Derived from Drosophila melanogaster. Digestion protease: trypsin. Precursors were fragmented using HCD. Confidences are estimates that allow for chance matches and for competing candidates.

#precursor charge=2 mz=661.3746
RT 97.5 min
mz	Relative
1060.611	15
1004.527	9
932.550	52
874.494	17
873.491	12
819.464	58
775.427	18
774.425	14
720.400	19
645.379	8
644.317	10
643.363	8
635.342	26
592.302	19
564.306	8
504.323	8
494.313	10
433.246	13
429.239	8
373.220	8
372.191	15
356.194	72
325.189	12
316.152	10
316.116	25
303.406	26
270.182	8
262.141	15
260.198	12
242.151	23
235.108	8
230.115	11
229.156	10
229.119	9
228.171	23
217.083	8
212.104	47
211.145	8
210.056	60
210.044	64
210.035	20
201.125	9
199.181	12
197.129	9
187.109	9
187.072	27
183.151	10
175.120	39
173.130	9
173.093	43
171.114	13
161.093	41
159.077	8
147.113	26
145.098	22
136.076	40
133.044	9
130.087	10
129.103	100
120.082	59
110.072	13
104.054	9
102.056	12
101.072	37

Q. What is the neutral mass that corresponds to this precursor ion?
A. Evaluating 2 × (m/z − 1.00728) gives 1320.735 Da.

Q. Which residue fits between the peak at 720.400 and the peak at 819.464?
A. Taking the difference yields 99.064, in agreement with valine (V), residue mass 99.068.

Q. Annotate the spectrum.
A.
- 161.093: y2
- 262.141: y3
- 228.171: b2
- 504.323: b4
- 720.400: b6
- 819.464: b7
- 932.550: b8
- 1060.611: b9
- 372.191: y4-H2O
- 211.145: b2-NH3
- 316.152: internal-TDV
- 429.239: internal-TDVI
- 101.072: imm. Q
- 136.076: imm. Y

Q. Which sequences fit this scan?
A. VKLYTDVIQTAA
Reliability: confident

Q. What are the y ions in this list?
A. y2 and y3.